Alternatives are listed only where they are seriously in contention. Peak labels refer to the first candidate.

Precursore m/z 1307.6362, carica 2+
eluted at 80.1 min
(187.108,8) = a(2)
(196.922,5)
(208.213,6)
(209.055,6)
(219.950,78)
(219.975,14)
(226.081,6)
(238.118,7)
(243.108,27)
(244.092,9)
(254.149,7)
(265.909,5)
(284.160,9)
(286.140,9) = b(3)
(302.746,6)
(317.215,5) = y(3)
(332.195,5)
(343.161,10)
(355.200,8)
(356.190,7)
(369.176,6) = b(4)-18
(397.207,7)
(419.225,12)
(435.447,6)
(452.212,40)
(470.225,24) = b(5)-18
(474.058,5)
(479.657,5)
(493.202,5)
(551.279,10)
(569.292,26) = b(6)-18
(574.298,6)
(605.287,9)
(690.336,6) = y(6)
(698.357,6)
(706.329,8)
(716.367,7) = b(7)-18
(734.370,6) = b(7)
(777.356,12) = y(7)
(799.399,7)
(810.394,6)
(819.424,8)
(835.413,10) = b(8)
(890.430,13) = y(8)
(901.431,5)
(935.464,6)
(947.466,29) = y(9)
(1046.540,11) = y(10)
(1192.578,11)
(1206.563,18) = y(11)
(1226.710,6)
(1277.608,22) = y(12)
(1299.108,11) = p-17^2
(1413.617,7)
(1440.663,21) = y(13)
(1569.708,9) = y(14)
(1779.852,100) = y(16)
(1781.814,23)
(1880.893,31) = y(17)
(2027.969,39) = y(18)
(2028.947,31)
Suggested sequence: DVATTVFTPLEYAC(+57.02)VGLSEEDAVK
Estimated confidence: firm, 99%
Next best: none
PTMs: carbamidomethylation on C14 | Calculated monoisotopic mass: 2613.2520 Da | Precursor error: +2.2 ppm | From protein: Thioredoxin reductase 1, mitochondrial (Trxr1, P91938) | Location: 466-489 | Protein's organism: Drosophila melanogaster | Measured neutral mass: 2613.258 Da | Order not shown by the fragments: D1-A3, T4-V6, P9-L10, E19-D21, A22-K24

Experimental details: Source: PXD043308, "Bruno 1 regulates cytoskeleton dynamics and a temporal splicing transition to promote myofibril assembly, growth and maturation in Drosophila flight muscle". organism=Drosophila melanogaster. The sample: material: flight muscle. Proteolytic enzyme: trypsin. The measurements used Q Exactive HF as the mass spectrometer and HCD for fragmentation.